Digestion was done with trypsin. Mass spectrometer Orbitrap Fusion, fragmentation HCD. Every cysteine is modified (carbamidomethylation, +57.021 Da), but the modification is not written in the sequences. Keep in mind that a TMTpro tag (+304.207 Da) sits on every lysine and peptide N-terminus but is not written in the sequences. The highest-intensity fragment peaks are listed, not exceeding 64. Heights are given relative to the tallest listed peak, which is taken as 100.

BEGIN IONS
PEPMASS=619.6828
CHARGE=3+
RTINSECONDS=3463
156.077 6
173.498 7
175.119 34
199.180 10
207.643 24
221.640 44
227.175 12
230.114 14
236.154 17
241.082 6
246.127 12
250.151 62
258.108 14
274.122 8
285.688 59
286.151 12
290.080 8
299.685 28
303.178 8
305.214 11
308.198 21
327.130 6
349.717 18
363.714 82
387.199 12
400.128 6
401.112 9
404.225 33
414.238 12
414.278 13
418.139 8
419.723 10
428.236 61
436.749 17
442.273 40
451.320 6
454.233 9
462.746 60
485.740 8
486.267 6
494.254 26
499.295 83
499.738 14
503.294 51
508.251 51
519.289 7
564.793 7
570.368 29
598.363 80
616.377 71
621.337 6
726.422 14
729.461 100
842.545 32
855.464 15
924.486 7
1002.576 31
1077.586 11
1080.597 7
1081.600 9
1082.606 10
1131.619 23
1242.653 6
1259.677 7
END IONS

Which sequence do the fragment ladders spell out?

The uncharged mass of the precursor at m/z 619.6828 (3+) is 1856.027 Da.

The y-ion series, read from the C-terminus, with a start of 19.018 (water plus a proton):
y1 175.119: +156.101 = R
y2 303.178: +128.059 = Q
y3 404.225: +101.047 = T
y4 503.294: +99.069 = V
y5 616.377: +113.083 = L/I
y6 729.461: +113.084 = L/I
y7 842.545: +113.084 = L/I
y8 1002.576: +160.031 = C(+57.02)
y9 1131.619: +129.043 = E
y10 1259.677: +128.058 = Q
From the end of the y ladder to the whole peptide (MH+): 597.36 = perhaps H + R, after taking off the terminal +304.21 (order unknown)

b-ion series, N-terminus onward, starting at 1.007 (a proton):
b1 442.273: +441.266 = H with the terminal +304.21
b2 499.295: +57.022 = G
b3 598.363: +99.068 = V
b4 726.422: +128.059 = Q
b5 855.464: +129.042 = E

Answer: the peptide is HGVQECILLVTQR, with calculated mass 1856.026 Da. The masses do not tell L from I, so that choice is not read from the ladders.

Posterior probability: 0.99
Fragment matches:
y1: 175.119
int IL-CO: 199.180
b1++: 221.640
int IL: 227.175
int TQ: 230.114
int CI-CO: 246.127
b2++: 250.151
int QE: 258.108
int CI: 274.122
y2-NH3: 286.151
int EC: 290.080
b3++: 299.685
y2: 303.178
tag ion: 305.214
b4++: 363.714
y3-NH3: 387.199
int QEC-H2O: 400.128
y3: 404.225
a1: 414.278
int QEC: 418.139
b5-NH3++: 419.723
b5++: 428.236
b1: 442.273
y4-NH3: 486.267
b2: 499.295
b6-NH3++: 499.738
y4: 503.294
b6++: 508.251
b7++: 564.793
a3: 570.368
b3: 598.363
y5: 616.377
b8++: 621.337
b4: 726.422
y6: 729.461
y7: 842.545
b5: 855.464
y8: 1002.576
y9: 1131.619
y10-NH3: 1242.653
y10: 1259.677